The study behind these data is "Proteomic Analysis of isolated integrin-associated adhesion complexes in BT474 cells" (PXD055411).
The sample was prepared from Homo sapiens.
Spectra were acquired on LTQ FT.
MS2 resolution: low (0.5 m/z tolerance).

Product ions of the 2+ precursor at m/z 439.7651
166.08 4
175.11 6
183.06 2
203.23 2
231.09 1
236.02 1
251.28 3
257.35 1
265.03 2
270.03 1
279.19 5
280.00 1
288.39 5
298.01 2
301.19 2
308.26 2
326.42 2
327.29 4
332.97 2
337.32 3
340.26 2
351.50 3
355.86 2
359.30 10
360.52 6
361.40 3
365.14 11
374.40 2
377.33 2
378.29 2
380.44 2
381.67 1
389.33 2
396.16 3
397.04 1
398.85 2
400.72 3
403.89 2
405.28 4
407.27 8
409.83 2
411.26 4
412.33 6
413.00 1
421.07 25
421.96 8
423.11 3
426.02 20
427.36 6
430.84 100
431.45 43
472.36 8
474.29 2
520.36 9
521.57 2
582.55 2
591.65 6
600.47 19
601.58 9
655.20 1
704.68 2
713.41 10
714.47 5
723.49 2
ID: YIRSALR
Confidence: uncertain, 55%
Could also be: LHLGVAP(ox)R - outside chance, 5%; other - uncertain, 40%
Precursor neutral mass: 877.516 Da
Fragment annotation, taking the likeliest candidate:
y1	175.11
y2	288.39
y3	359.30
b4	520.36
a3	405.28
prec-H2O++	430.84